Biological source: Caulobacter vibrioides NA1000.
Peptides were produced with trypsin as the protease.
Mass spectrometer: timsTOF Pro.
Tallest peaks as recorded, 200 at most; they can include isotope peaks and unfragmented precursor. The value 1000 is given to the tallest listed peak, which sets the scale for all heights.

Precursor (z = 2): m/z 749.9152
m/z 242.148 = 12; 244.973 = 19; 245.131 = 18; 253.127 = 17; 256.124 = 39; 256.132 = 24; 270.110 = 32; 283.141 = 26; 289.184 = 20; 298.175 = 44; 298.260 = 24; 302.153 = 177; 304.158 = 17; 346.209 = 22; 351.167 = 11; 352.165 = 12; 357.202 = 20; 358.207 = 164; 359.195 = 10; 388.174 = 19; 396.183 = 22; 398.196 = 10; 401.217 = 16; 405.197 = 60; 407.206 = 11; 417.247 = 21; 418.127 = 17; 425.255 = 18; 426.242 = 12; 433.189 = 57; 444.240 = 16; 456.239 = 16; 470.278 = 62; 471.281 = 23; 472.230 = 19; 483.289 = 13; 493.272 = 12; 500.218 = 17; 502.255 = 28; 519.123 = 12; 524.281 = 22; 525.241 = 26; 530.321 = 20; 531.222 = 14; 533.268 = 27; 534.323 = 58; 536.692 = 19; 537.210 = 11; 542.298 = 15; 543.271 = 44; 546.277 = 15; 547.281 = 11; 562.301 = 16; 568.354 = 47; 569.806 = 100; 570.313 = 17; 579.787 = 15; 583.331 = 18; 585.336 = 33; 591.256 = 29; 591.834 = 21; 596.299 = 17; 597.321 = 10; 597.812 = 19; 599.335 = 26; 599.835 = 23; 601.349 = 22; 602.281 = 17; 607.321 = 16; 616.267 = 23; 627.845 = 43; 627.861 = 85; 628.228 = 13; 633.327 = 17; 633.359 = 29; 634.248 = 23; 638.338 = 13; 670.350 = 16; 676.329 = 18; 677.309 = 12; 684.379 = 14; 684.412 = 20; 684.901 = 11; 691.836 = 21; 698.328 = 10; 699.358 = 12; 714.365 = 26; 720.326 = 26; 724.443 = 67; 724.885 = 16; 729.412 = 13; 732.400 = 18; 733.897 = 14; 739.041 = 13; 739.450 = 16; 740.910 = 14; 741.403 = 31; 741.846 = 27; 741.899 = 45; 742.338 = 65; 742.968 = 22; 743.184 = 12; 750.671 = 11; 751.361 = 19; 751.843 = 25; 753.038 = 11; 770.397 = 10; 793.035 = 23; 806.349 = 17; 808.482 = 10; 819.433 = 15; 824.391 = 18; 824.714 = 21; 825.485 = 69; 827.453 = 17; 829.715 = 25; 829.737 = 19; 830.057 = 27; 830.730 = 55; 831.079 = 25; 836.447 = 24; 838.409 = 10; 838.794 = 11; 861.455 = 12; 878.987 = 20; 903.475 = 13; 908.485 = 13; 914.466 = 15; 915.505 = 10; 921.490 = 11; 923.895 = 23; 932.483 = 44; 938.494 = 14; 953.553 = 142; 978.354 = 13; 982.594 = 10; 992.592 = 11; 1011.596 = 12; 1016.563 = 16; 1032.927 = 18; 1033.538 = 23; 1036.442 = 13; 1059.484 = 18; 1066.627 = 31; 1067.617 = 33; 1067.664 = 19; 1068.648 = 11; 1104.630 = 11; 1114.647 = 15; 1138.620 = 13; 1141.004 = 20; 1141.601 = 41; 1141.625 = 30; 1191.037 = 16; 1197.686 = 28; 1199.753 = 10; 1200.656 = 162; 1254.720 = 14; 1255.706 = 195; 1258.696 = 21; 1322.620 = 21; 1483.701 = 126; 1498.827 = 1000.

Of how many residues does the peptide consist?
Length: 14 residues.

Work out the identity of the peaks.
[(358.207, "y4"), (568.354, "y6 +PL"), (724.443, "y7 +R"), (825.485, "y8 +T"), (953.553, "y9 +Q"), (1066.627, "y10 +I"), (1197.686, "y11 +M"), (599.335, "y11^2+"), (627.845, "y12^2+ +G"), (684.379, "y13^2+ +I"), (245.131, "b2 +MI"), (302.153, "b3 +G"), (433.189, "b4 +M"), (546.277, "b5 +I"), (1141.625, "b10"), (914.466, "b8-NH3"), (562.301, "b10-H2O^2+"), (405.197, "a4"), (740.910, "precursor-H2O^2+"), (741.403, "precursor-NH3^2+"), (547.281, "b5 13C"), (599.835, "y11^2+ 13C"), (741.899, "precursor-NH3^2+ 13C")]

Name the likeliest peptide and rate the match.
MIGMIQTRPLPGGK [high, 99%]
Further peaks fit a co-eluting peptide: AAGTPSLASLSQAGAAK, charge 2, m/z 750.90; its peaks: y3 289.184, y4 346.209, y5 417.247, y11 1016.563, y13 1200.656